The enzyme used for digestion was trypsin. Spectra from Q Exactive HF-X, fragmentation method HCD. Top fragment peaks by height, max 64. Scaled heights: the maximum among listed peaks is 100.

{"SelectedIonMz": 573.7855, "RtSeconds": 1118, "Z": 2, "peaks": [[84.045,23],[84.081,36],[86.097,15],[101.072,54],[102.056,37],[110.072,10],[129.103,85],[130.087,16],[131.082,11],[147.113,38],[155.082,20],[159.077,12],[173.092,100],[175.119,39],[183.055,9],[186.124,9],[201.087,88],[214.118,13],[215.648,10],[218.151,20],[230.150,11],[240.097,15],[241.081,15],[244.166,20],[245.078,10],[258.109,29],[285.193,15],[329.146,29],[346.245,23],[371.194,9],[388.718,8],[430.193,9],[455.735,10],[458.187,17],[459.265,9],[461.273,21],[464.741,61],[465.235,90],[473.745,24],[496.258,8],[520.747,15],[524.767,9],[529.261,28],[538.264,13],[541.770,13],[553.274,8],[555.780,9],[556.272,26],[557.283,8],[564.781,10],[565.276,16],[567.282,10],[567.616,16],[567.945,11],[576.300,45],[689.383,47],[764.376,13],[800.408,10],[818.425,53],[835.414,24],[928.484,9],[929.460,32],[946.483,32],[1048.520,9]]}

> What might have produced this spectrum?
AQ[Deamidated]QEIDDKAK
Probability: 0.99
Other contenders: none

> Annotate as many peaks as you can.
173.092: a2, 465.235: y8-17^2, 201.087: b2, 129.103: y1-18, 464.741: y8-18^2, 101.072: Imm-Q, 818.425: y7, 689.383: y6, 576.300: y5, 147.113: y1, 102.056: Imm-E, 84.081: Imm-K-17, 946.483: y8, 929.460: y8-17, 258.109: Q[Deamidated]Q internal, 329.146: b3, 529.261: y9-18^2, 473.745: y8^2, 346.245: y3, 84.045: Imm-E-18, 461.273: y4, 218.151: y2, 458.187: b4, 565.276: prec-17^2, 130.087: y1-17, 86.097: Imm-L/I, 538.264: y9^2, 800.408: y7-18, 564.781: prec-18^2, 371.194: QEI internal, 430.193: a4

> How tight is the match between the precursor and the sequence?
Referenced to the computed m/z of 573.7855, the error is 0.0 ppm.

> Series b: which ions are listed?
b2, b3 and b4.